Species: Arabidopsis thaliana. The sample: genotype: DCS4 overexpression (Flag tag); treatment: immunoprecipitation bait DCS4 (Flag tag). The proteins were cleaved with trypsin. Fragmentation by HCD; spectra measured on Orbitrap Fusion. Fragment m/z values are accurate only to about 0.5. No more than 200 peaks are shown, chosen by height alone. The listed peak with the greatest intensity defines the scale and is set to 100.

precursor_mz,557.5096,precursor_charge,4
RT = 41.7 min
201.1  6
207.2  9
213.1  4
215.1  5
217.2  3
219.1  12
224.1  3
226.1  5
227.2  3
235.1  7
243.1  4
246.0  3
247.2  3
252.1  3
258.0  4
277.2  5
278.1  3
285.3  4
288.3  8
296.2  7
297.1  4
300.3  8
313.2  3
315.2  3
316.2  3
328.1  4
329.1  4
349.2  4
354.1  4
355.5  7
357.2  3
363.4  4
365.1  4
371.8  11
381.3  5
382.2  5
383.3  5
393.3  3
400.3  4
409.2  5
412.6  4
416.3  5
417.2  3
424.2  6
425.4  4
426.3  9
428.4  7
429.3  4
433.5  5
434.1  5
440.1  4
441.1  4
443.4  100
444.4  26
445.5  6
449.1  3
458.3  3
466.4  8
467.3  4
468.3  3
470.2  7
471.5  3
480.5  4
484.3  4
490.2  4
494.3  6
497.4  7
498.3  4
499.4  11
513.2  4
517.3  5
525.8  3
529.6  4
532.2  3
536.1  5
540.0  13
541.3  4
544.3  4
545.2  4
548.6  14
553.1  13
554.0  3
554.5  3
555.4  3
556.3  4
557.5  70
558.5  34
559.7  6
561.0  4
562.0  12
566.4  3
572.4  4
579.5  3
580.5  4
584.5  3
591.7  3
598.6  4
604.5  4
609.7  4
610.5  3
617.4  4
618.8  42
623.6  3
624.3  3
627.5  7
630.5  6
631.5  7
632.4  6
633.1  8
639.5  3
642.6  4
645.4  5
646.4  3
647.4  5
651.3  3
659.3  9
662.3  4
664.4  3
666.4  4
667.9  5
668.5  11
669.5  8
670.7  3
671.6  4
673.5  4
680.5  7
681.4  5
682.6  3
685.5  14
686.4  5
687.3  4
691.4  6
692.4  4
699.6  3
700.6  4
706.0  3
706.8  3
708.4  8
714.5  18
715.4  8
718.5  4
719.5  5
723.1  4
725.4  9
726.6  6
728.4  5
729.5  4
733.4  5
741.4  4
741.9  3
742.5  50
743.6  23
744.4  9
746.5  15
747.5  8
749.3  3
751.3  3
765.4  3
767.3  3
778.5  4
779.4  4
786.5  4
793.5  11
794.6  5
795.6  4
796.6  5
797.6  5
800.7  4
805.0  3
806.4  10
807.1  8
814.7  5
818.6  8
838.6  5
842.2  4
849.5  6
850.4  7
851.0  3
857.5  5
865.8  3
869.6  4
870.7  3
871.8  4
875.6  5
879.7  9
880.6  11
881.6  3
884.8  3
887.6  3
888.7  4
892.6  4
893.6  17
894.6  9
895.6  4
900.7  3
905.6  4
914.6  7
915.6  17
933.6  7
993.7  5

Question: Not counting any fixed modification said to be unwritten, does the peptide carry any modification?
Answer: No, nothing to report.

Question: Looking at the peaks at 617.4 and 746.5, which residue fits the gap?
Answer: The gap is 129.1, which matches glutamate (E), residue mass 129.0.

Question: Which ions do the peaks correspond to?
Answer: y4 (443.4), y6 (645.4), y7 (742.5), y7²⁺ (371.8), y9 (993.7), y10²⁺ (562.0), y14²⁺ (806.4), y19³⁺ (714.5), b6 (617.4), b7 (746.5), y4-NH3 (426.3), y7-NH3 (725.4), y18³⁺ or b19³⁺ (685.5), y15²⁺ or y8 (879.7), y4 iso1 (444.4), b7 iso1 (747.5)

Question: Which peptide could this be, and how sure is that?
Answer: SSGTHFEFVIENHPSDPGNR
Confidence: 0.99

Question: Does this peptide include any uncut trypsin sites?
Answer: There are none.